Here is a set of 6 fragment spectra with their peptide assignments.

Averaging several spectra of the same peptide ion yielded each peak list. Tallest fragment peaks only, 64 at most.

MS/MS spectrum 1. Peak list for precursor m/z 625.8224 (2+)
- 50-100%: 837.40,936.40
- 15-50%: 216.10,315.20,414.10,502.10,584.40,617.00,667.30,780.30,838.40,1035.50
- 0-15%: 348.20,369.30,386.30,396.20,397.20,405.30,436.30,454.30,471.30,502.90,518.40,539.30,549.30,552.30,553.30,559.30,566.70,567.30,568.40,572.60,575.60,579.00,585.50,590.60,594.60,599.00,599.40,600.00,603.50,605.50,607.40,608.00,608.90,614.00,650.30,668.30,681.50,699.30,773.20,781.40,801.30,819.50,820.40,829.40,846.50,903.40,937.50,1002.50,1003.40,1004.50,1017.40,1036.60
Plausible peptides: {"TNVVGIDFGNSK": "confident, 99%"}
Cleavages seen: 9 of 11
Peak labels:
ion	m/z
b2	216.10
b3	315.20
y3	348.20
a4	386.30
b4-H2O	396.20
b4-NH3	397.20
y4	405.30
b4	414.10
b5-NH3	454.30
b5	471.30
y10++	518.40
y5	552.30
y5 iso1	553.30
b6-NH3	567.30
b6-NH3 iso1	568.40
b6	584.40
b6 iso1	585.50
prec-H2O++	617.00
y6-NH3	650.30
y6	667.30
y6 iso1	668.30
b7	699.30
y7	780.30
y7 iso1	781.40
y8-NH3	820.40
b8-NH3	829.40
y8	837.40
y8 iso1	838.40
b8	846.50
b9	903.40
y9	936.40
y9 iso1	937.50
b10	1017.40
y10	1035.50
y10 iso1	1036.60

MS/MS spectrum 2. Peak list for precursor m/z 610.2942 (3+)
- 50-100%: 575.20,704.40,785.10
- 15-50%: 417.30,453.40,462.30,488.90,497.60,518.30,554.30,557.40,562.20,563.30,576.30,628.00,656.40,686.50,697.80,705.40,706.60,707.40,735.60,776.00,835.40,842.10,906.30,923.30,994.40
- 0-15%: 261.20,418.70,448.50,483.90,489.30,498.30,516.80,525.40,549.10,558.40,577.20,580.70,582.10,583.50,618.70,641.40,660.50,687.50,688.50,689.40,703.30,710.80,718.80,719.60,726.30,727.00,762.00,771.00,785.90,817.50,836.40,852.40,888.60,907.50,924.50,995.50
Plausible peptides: {"SYRGMGSIAAMEGTGVNK": "confident, 99%"}
Cleavages seen: 10 of 17
Peak labels:
ion	m/z
y2	261.20
y4	417.30
b9-H2O++ or y9++	453.40
b9++	462.30
y5	518.30
b11++	563.30
y6	575.20
y6 iso1	576.30
b12++	628.00
b13++	656.40
y7	704.40
y7 iso1	705.40
b15++	735.60
b16-H2O++	776.00
b16++	785.10
y8	835.40
y8 iso1	836.40
b17++	842.10
b8	852.40
y9	906.30
b9	923.30
b10	994.40
b10 iso1	995.50

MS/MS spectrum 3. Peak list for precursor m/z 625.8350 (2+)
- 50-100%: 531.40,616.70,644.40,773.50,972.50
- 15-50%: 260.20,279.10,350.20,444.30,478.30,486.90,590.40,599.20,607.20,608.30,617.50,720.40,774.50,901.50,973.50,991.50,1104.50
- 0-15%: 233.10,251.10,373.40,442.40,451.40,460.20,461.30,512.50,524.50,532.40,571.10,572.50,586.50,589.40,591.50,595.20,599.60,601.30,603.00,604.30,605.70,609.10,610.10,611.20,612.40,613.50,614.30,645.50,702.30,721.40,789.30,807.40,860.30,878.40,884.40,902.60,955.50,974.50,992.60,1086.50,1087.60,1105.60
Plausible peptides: {"YDAQELSAILK": "confident, 99%"}
Cleavages seen: 10 of 10
Peak labels:
ion	m/z
a2	251.10
y2	260.20
b2	279.10
b3	350.20
y3	373.40
y8-H2O++	442.40
y4	444.30
y8++	451.40
b4-H2O	460.20
y9++	486.90
y5	531.40
y5 iso1	532.40
b5	607.20
prec-H2O++	616.70
y6	644.40
y6 iso1	645.50
b6-H2O	702.30
b6	720.40
b6 iso1	721.40
y7	773.50
y7 iso1	774.50
b7-H2O	789.30
b7	807.40
b8-H2O	860.30
b8	878.40
y8	901.50
y8 iso1	902.60
y9-NH3	955.50
y9	972.50
y9 iso1	973.50
b9	991.50
b9 iso1	992.60
b10-H2O	1086.50
y10	1087.60
b10	1104.50
b10 iso1	1105.60

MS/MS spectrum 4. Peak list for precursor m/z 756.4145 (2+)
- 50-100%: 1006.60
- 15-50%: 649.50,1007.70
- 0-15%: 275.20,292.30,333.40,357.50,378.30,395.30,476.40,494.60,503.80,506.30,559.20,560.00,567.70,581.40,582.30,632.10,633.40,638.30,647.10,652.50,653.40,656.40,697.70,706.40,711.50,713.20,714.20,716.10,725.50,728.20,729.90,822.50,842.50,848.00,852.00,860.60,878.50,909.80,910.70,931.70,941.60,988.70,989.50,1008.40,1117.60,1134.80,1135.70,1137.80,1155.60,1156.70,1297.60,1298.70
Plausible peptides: {"TIYQPSAVASHPLK": "confident, 99%"}
Cleavages seen: 7 of 13
Peak labels:
ion	m/z
y3	357.50
y10++	503.80
b4	506.30
y11-H2O++	559.20
y5	581.40
y5 iso1	582.30
y12++	649.50
y6	652.50
y6 iso1	653.40
y8	822.50
b8	860.60
y10-H2O	988.70
y10	1006.60
y10 iso1	1007.70
y11-NH3	1117.60
y11	1134.80
y11 iso1	1135.70
b11	1155.60
b11 iso1	1156.70
y12	1297.60
y12 iso1	1298.70

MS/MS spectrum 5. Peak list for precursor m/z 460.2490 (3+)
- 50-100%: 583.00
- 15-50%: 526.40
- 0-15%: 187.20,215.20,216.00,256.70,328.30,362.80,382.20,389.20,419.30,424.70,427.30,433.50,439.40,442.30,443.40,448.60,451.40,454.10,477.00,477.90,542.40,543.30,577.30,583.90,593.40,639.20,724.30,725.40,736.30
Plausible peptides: {"TLLVDLPDAHER": "confident, 99%"}
Cleavages seen: 5 of 11
Peak labels:
ion	m/z
a2	187.20
b2	215.20
b3	328.30
y6++	362.80
y7++	419.30
y8++	477.00
y9++	526.40
b5	542.40
y10++	583.00
y6	724.30
y6 iso1	725.40

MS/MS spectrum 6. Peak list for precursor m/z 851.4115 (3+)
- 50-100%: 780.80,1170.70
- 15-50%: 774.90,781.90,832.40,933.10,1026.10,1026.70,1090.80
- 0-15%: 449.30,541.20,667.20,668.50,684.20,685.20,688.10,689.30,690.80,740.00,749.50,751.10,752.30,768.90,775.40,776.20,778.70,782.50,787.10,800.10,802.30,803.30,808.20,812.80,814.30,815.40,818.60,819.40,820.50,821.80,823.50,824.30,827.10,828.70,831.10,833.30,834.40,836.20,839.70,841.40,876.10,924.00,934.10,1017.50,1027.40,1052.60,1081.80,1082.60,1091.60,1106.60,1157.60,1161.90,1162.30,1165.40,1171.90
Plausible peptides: {"VIC[Carbamidomethyl]EWNSNAVSEVLHLHDSNTK": "confident, 99%"}
Cleavages seen: 11 of 21
Peak labels:
ion	m/z
y4	449.30
y6-NH3	684.20
y13++	740.00
y14++	775.40
y20+++	780.80
b6	802.30
y7	814.30
y21+++	818.60
y15++	832.40
y16++	876.10
y17++	933.10
y18++	1026.10
b18++	1052.60
y19++	1090.80
y20++	1170.70

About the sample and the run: The material is from Schizosaccharomyces pombe. The technique used to fragment the peptides was CID. Fragments were measured at unit resolution, so match them within 0.5 m/z.